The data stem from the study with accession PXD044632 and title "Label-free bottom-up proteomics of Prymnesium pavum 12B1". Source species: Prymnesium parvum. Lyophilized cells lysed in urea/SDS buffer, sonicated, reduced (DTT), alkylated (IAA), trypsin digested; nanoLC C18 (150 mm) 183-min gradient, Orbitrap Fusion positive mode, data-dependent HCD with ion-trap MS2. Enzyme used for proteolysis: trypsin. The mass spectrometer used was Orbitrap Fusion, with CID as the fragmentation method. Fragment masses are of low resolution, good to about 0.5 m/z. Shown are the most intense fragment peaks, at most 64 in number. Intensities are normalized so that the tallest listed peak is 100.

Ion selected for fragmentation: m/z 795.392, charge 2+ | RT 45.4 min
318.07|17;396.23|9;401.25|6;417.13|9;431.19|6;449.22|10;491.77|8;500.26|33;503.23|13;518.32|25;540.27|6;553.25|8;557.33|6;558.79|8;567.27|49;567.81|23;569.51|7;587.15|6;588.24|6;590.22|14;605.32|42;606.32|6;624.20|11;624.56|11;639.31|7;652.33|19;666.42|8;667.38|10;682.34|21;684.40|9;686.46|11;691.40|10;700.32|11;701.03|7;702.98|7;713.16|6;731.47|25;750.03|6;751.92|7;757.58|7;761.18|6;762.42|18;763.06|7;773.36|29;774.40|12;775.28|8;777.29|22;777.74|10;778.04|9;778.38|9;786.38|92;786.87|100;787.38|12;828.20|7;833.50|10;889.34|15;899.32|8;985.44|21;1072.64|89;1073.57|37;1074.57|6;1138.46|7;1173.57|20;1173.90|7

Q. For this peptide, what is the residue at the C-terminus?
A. Lysine, written K.

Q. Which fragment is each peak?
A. b3 318.07 | b4 417.13 | b5-H2O 500.26 | y5 503.23 | b5 518.32 | y6 590.22 | b7 686.46 | y7 691.40 | b8 757.58 | y8 762.42 | prec-H2O^2 786.87 | b9 828.20 | y9 833.50 | b10 899.32 | y12 1072.64 | y12 13C 1073.57 | y13 1173.57

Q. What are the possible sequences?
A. MADVTPAAAATSPSATK
Probability: 0.99
Next best: none